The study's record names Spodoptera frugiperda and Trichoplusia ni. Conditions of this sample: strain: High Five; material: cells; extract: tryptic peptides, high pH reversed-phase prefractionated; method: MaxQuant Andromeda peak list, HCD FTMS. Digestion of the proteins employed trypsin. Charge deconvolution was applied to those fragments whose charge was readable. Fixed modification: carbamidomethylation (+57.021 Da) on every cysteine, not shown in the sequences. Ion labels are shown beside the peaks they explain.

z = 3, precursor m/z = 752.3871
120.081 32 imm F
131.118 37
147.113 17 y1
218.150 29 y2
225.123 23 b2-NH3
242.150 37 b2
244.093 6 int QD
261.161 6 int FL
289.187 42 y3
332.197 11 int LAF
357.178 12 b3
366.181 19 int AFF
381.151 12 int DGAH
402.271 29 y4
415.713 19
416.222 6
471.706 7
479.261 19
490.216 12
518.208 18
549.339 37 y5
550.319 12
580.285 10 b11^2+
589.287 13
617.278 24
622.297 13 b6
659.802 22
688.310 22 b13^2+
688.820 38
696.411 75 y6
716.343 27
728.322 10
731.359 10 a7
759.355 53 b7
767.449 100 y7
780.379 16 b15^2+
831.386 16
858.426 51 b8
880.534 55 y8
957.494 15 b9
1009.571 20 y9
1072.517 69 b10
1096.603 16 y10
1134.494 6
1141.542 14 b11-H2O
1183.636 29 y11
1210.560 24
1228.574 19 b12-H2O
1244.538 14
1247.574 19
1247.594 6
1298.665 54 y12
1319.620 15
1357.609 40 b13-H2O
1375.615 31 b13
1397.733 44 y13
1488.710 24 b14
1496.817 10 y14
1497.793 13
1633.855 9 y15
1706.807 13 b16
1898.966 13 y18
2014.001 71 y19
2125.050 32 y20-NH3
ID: LQDGAHHVVDSSELAFFLAAK
Confidence: near certain
Other contenders: none in contention
PTMs: none
Theoretical neutral mass: 2254.1382 Da
Explained intensity: 77%
Cleavages seen: 17 of 20
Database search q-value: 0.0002
Protein match: Elongation factor G, mitochondrial (LOC113501033, A0A7E5WAX9)
Organism: Trichoplusia ni